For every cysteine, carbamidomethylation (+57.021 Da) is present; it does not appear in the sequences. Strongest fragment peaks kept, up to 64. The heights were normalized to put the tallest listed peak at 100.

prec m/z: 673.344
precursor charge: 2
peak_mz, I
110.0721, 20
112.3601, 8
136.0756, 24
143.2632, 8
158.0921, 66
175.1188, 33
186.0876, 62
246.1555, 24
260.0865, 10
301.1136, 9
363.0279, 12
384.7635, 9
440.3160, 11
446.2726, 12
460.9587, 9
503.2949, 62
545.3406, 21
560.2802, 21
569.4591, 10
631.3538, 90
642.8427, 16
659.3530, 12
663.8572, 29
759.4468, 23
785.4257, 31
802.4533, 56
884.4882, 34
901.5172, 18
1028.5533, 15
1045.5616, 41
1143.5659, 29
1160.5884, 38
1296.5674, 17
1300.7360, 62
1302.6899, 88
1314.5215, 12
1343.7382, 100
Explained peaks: 175.1188 (y1), 246.1555 (y2), 446.2726 (y4), 503.2949 (y5), 631.3538 (y6), 802.4533 (y7), 901.5172 (y8), 1045.5616 (y10), 1160.5884 (y11), 186.0876 (b2), 301.1136 (b3), 785.4257 (y7-17), 884.4882 (y8-17), 1028.5533 (y10-17), 1143.5659 (y11-17), 158.0921 (a2), 260.0865 (internal-DGS)
Peptide: NADGSVK[Carbamyl]QGSLAR (high, 90%)
Mods: carbamylation on K7; Molecular formula: C53H92N20O21; Matched intensity: 55%; Backbone bonds with an ion: 9 of 12; Residues the ladder does not order: N1-A2, G4-S5, S10-L11

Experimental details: Organism of origin: Pseudomonas aeruginosa BWHPSA046. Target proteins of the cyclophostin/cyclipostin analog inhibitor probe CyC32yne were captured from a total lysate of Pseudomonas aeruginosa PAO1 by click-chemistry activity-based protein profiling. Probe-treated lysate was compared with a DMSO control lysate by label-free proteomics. Sample details: strain: PAO1; material: total cell lysate; extract: streptavidin enrichment of desthiobiotin-clicked proteins. Protein cleavage by trypsin. Source instrument: Q Exactive Plus. Where isotope peaks gave a fragment's charge, it was converted to its singly charged m/z.